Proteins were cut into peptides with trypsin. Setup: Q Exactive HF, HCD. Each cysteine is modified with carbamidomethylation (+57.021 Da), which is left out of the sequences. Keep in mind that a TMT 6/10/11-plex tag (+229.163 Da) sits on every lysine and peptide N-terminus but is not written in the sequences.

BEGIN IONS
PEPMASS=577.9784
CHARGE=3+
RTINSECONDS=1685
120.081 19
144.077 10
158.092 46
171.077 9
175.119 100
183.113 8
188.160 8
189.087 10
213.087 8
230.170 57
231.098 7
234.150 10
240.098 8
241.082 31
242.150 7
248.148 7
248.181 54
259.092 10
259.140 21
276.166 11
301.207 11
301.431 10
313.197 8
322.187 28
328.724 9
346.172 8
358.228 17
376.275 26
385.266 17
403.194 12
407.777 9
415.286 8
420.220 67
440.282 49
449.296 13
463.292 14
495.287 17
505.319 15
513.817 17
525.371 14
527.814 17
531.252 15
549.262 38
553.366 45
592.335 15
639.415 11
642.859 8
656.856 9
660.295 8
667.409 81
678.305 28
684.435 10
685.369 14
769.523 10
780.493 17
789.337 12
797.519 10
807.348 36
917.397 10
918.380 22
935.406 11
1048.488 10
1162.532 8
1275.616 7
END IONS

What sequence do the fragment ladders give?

Precursor m/z 577.9784 at 3+ works out to 1730.913 Da neutral mass.

The y series is read from the C-terminus and starts from water plus a proton (19.018):
y1 175.119: +156.101 = R
y2 276.166: +101.047 = T
y4 420.220: +144.054 = possibly G + S
y5 549.262: +129.042 = E
y6 678.305: +129.043 = E
y7 807.348: +129.043 = E
y8 935.406: +128.058 = Q
y9 1048.488: +113.082 = L/I
y10 1162.532: +114.044 = N
y11 1275.616: +113.084 = L/I
From: last y ion; to: whole peptide (MH+); difference: 456.30 = possibly A + R, or L/I + N, or Q + V, after taking off the terminal +229.16

b ions read from the N-terminal end; the starting point is a proton (1.007):
b1 301.207: +300.200 = A with the terminal +229.16
b 684.435: +383.228 = a gap (residues unknown)
b 797.519: +113.084 = L/I

Joining the ladders at b 301.207 and y 1275.616: 156.10 = R

These singly charged ions give only part of the sequence: ARLNLQEEE(144.054 Da)TR. L = Leu or Ile.

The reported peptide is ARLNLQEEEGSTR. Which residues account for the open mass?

The gap of 144.054 is GS, calculated 144.053.
Its calculated mass is 1730.911 Da, and the precursor gives 1730.913.

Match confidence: firm, 99%
Fragment annotation: 158.092 [y1-NH3+], 171.077 [ST-H2O internal], 175.119 [y1+], 189.087 [ST internal], 230.170 [tag ion], 231.098 [EE-CO internal], 241.082 [EE-H2O internal], 242.150 [LQ internal], 259.092 [EE internal], 259.140 [y2-NH3+], 276.166 [y2+], 301.207 [b1+], 346.172 [y3-NH3+], 403.194 [y4-NH3+], 420.220 [y4+], 440.282 [b2-NH3+], 463.292 [b6++], 527.814 [b7++], 531.252 [y5-H2O+], 549.262 [y5+], 553.366 [b3-NH3+], 592.335 [b8++], 656.856 [b9++], 660.295 [y6-H2O+], 667.409 [b4-NH3+], 678.305 [y6+], 684.435 [b4+], 685.369 [b10++], 769.523 [a5+], 780.493 [b5-NH3+], 789.337 [y7-H2O+], 797.519 [b5+], 807.348 [y7+], 917.397 [y8-H2O+], 918.380 [y8-NH3+], 935.406 [y8+], 1048.488 [y9+], 1162.532 [y10+], 1275.616 [y11+]